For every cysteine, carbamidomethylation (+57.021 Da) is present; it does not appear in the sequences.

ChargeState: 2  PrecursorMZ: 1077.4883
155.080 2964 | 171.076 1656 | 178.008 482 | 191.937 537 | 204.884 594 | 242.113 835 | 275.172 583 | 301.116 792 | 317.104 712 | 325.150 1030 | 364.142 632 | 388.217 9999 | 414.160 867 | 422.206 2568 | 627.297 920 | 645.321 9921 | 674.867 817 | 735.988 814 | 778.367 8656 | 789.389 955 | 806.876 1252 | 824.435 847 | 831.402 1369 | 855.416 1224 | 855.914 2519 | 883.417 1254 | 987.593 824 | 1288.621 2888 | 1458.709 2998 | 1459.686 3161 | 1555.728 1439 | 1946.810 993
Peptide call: GSDGQPGPP[Oxidation]GPP[Oxidation]GTAGFP[Oxidation]GSP[Oxidation]GAK [outside chance]
Measured neutral mass: 2152.962 Da
Peaks accounted for: y3+ (275.172); y4+ (388.217); y7+ (645.321); y14+ (1288.621); y16+ (1458.709); y17+ (1555.728); y17++ (778.367); y18++ (806.876); y19++ (855.416); b4+ (317.104); y7-H2O+ (627.297); y9-H2O+ (831.402); int(PG) (155.080); int(P[Oxidation]G) (171.076); int(P[Oxidation]GA) (242.113); int(DGQ) (301.116); int(GPP[Oxidation]G) (325.150); int(PGPP[Oxidation]G) (422.206)

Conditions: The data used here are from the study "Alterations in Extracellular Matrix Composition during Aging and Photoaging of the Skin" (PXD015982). Sample species: Homo sapiens. Recorded for this sample: material: skin, forearm (sun-exposed); extract: insoluble ECM fraction (CNBr digest). Protein cleavage by trypsin. Fragmentation: HCD; instrument: LTQ Orbitrap Velos.